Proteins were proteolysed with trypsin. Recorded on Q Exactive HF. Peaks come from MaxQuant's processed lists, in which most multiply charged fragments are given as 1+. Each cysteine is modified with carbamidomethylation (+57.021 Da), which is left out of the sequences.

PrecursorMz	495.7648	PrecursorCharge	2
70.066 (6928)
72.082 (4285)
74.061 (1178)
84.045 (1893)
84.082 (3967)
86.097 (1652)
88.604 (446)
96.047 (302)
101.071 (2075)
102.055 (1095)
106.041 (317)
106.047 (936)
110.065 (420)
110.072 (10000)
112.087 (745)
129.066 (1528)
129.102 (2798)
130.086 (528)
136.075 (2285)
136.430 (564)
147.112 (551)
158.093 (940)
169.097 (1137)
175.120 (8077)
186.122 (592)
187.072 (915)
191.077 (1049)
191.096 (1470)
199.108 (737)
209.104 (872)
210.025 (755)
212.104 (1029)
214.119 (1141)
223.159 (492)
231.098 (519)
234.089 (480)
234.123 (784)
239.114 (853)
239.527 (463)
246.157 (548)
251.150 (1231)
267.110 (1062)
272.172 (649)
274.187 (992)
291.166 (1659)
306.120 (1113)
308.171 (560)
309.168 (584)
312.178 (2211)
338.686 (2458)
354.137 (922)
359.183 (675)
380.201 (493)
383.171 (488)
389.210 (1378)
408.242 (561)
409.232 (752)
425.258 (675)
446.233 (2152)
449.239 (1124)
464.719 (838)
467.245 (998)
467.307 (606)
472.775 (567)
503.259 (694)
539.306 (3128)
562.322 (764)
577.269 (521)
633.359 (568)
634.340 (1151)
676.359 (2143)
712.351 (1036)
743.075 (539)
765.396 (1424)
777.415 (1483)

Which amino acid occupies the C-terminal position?
Arginine, symbol R.

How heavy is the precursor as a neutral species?
989.515 Da [(m/z − 1.00728) × 2].

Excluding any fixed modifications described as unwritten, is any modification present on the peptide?
None to report.

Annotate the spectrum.
- y_1 +R, 175.120
- y_2 +H, 312.178
- y_3 +L, 425.258
- y_4 +N, 539.306
- y_5 +H, 676.359
- y_5^2+, 338.686
- y_6 +T, 777.415
- y_6^2+, 389.210
- y_7^2+ +N, 446.233
- b_2 +VN, 214.119
- y_1-17, 158.093
- y_6-18^2+, 380.201
- a_2, 186.122
- internal TH, 239.114
- internal LH, 251.150
- immonium V, 72.082
- immonium T, 74.061
- immonium L/I, 86.097
- immonium H, 110.072
- immonium R-17, 112.087

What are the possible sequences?
VNTHNLHR (confidence 0.99)